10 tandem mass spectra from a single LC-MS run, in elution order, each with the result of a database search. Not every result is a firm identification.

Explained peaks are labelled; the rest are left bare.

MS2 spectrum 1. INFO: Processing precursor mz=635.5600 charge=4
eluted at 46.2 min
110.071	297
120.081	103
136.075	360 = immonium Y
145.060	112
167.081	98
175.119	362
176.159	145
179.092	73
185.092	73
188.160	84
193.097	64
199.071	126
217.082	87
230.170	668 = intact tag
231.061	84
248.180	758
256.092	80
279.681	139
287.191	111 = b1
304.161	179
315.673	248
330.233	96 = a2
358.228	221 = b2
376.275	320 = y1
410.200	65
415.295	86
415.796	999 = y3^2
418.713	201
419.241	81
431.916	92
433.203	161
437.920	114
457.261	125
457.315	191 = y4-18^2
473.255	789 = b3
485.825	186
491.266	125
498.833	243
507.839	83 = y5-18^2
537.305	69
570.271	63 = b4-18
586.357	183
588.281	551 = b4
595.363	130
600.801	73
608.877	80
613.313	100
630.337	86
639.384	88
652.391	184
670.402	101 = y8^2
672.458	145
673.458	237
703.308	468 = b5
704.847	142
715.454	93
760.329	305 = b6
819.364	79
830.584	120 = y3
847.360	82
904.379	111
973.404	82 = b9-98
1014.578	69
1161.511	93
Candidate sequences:
- (tmt)-GADN(deam)DGS(ph)GSESGYTTPK(tmt)K(tmt), tentative

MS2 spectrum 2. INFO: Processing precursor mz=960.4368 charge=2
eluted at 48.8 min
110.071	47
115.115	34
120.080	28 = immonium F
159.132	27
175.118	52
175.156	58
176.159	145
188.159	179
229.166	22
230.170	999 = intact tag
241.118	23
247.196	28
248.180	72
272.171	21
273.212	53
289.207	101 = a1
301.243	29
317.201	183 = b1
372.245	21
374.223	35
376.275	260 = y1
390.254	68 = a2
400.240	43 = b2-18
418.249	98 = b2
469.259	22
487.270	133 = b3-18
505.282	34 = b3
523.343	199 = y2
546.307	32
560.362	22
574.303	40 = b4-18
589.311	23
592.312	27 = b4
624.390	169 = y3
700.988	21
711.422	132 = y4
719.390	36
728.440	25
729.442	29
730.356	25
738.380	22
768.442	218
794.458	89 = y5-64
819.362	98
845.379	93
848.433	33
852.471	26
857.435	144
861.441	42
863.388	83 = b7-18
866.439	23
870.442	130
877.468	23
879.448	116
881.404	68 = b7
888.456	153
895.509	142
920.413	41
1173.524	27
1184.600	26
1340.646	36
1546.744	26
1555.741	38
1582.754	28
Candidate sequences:
- (tmt)-STSSSSDT(ph)M(ox)STFK(tmt), leaning
- (tmt)-STSSSS(ph)DTM(ox)STFK(tmt), doubtful
- (tmt)-STSSS(ph)SDTM(ox)STFK(tmt), doubtful
The site of the modification is ambiguous.

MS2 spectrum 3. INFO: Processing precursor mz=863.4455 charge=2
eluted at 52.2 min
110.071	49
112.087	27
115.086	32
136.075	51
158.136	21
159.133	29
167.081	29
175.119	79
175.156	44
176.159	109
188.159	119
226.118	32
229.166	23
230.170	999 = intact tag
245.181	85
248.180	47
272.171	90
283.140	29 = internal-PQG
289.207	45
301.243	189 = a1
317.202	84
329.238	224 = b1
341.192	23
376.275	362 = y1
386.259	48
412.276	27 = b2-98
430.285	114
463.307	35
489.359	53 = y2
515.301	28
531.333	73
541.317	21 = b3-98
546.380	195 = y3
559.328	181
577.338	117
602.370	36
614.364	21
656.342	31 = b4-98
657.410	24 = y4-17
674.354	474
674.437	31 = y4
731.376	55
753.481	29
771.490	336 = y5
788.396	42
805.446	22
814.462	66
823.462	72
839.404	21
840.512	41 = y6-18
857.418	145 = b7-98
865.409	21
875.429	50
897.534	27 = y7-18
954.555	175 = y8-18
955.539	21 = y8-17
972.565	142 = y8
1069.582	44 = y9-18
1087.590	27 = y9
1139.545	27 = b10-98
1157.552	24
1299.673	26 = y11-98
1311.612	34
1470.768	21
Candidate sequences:
- (tmt)-VT(ph)EN(deam)GGSPQGIK(tmt), fairly confident
Modifications: a TMT 6/10/11-plex tag on the N-terminus, phosphorylation on T2, deamidation on N4 and a TMT 6/10/11-plex tag on K12
Chemical formula: C65[13C]8H123N16[15N]2O27P
Precursor mass error: +0.7 ppm

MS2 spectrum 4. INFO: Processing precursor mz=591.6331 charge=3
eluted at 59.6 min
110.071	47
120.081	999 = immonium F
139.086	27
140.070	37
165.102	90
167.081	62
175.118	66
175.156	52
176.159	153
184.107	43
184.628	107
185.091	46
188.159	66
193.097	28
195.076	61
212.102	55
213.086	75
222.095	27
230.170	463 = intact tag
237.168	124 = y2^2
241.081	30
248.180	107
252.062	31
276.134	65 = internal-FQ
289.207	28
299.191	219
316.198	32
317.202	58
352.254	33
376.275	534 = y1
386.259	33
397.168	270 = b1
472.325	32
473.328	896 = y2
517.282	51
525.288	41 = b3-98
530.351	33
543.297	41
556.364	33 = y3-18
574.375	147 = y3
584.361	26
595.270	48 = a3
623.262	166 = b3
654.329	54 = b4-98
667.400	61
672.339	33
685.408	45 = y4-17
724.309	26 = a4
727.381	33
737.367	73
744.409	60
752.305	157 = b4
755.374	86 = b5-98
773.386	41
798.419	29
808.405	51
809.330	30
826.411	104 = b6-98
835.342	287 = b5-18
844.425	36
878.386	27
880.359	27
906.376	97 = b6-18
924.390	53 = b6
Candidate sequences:
- (tmt)-S(ph)PEETAFQTPK(tmt), confident
Modifications: a TMT 6/10/11-plex tag on the N-terminus, phosphorylation on S1 and a TMT 6/10/11-plex tag on K11
Chemical formula: C70[13C]8H124N15[15N]2O27P
Precursor mass error: -1.4 ppm
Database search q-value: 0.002

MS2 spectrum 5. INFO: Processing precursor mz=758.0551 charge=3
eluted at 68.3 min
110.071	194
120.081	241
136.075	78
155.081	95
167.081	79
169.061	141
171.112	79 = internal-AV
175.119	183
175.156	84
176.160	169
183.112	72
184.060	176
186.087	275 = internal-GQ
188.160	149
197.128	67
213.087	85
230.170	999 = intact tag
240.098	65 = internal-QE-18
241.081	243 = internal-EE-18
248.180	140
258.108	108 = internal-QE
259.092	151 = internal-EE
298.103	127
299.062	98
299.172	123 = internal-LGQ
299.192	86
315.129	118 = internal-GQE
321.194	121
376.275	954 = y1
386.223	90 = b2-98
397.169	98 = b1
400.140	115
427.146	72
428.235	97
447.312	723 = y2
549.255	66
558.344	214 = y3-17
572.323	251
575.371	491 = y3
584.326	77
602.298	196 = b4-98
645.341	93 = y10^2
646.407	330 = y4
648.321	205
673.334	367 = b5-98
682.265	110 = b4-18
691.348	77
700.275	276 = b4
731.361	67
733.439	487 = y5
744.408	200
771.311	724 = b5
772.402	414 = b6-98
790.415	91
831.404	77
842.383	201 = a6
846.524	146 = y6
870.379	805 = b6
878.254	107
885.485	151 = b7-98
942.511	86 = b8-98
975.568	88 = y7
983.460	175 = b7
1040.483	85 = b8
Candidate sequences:
- (tmt)-S(ph)SSEAVLGQEELSAQAK(tmt), leaning
- (tmt)-SS(ph)SEAVLGQEELSAQAK(tmt), doubtful
The site of the modification is ambiguous.

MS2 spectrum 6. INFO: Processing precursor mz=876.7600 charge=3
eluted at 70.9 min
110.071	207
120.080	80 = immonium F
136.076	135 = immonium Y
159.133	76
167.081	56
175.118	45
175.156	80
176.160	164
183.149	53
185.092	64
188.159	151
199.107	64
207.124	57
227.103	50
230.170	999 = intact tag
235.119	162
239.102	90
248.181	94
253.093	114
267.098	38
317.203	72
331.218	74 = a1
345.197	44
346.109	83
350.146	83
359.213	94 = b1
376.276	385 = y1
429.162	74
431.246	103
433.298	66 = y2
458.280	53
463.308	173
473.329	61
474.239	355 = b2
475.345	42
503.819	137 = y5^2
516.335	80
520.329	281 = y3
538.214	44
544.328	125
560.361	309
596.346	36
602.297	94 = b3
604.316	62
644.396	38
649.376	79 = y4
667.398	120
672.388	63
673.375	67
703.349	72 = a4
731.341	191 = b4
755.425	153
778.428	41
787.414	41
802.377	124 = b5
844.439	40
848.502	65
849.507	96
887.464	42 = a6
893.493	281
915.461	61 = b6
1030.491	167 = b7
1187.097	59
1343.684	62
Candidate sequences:
- (tmt)-EDQEALDYFS(ph)DK(tmt)ESGK(tmt), leaning
- (tmt)-EDQEALDY(ph)FSDK(tmt)ESGK(tmt), doubtful
The site of the modification is ambiguous.

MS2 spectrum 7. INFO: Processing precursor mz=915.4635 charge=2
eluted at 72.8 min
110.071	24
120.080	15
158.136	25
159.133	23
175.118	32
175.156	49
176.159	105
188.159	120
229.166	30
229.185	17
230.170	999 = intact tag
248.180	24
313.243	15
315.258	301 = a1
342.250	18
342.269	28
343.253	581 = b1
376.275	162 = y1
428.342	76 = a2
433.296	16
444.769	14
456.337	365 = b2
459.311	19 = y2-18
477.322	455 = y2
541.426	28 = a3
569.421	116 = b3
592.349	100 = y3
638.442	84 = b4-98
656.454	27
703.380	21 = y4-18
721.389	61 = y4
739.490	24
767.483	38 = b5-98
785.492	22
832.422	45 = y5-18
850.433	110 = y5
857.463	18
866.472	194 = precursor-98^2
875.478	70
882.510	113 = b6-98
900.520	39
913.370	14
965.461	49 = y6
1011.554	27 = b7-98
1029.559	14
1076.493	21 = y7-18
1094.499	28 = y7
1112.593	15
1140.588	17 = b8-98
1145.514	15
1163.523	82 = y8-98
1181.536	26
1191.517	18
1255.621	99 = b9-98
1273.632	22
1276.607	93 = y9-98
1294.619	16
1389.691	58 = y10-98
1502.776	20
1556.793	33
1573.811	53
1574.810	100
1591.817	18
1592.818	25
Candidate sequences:
- (tmt)-LLLS(ph)EDEEDTK(tmt), confident
Modifications: a TMT 6/10/11-plex tag on the N-terminus, phosphorylation on S4 and a TMT 6/10/11-plex tag on K11
Chemical formula: C70[13C]8H131N14[15N]2O31P
Precursor mass error: +0.6 ppm

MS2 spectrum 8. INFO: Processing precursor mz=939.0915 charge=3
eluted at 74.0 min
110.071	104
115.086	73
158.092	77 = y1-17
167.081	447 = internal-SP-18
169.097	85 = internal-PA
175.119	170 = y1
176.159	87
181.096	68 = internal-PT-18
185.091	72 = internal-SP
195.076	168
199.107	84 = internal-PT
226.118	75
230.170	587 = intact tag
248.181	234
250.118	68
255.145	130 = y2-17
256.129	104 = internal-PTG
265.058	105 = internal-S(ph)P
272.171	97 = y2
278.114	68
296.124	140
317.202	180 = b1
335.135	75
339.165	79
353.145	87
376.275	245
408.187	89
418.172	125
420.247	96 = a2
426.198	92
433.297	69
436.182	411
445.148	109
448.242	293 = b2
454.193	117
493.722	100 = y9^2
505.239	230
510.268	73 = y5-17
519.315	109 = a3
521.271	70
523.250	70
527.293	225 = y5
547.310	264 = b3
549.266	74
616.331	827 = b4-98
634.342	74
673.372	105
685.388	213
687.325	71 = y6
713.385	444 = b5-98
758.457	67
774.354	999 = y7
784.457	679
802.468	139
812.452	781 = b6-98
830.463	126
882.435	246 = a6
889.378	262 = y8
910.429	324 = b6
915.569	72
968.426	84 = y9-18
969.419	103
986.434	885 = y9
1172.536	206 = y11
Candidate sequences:
- (tmt)-SMVS(ph)PVPS(ph)PTGTISVPN(deam)SC(cam)PASPR, fairly confident
Modifications: a TMT 6/10/11-plex tag on the N-terminus, phosphorylation on S4, phosphorylation on S8, deamidation on N17 and carbamidomethylation on C19
Chemical formula: C110[13C]4H190N29[15N]O44P2S2
Precursor mass error: -1.7 ppm

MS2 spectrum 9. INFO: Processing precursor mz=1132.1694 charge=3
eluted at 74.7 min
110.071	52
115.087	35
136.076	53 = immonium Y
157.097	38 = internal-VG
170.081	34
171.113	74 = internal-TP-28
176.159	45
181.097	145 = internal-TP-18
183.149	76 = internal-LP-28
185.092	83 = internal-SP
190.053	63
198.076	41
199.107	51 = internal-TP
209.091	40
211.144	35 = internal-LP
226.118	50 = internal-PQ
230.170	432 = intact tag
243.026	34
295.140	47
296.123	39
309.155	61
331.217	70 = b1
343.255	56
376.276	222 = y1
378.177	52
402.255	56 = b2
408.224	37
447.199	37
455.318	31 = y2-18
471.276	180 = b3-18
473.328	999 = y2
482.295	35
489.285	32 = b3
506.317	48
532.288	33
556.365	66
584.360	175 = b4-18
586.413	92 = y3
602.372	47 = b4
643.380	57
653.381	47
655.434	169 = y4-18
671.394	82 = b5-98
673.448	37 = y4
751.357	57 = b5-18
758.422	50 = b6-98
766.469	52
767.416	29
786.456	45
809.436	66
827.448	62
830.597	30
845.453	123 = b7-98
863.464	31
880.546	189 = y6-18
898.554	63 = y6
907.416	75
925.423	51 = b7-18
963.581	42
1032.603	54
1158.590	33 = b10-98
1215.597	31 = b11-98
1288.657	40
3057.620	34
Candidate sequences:
- (tmt)-TASIS(ph)SSPSEGT(ph)PT(ph)VGSYGC(cam)TPQSLPK(tmt), doubtful
- (tmt)-TASISSSPS(ph)EGT(ph)PTVGSYGC(cam)T(ph)PQSLPK(tmt), doubtful
- (tmt)-TASISSS(ph)PSEGT(ph)PT(ph)VGSYGC(cam)TPQSLPK(tmt), doubtful
- (tmt)-TASISS(ph)SPSEGT(ph)PT(ph)VGSYGC(cam)TPQSLPK(tmt), doubtful
The site of the modification is ambiguous.

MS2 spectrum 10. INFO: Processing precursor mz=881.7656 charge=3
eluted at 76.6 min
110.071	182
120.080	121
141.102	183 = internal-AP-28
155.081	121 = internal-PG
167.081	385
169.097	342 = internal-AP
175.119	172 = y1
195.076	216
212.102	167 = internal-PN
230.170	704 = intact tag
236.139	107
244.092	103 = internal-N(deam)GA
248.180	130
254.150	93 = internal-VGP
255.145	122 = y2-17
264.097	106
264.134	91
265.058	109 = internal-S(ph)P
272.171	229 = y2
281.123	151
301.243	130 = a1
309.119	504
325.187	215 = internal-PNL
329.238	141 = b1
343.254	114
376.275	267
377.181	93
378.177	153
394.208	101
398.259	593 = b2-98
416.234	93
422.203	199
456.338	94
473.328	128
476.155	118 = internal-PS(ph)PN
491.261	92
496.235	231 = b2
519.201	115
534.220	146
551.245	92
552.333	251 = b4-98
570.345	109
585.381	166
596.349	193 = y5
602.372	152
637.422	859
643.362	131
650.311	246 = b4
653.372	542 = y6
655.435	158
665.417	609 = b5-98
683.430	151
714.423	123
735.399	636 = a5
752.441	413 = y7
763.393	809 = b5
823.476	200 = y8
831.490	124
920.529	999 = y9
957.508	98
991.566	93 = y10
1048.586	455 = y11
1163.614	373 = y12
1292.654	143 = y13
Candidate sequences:
- (tmt)-VS(ph)PGLPS(ph)PNLEN(deam)GAPAVGPVQPR, fairly confident
Modifications: a TMT 6/10/11-plex tag on the N-terminus, phosphorylation on S2, phosphorylation on S7 and deamidation on N12
Chemical formula: C107[13C]4H182N29[15N]O40P2
Precursor mass error: +1.5 ppm

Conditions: Species of origin: Homo sapiens. Sample details: strain: KKU-100; material: biliary tract cancer cells; extract: IMAC phosphopeptide enrichment. Digested with trypsin. Recorded on Q Exactive.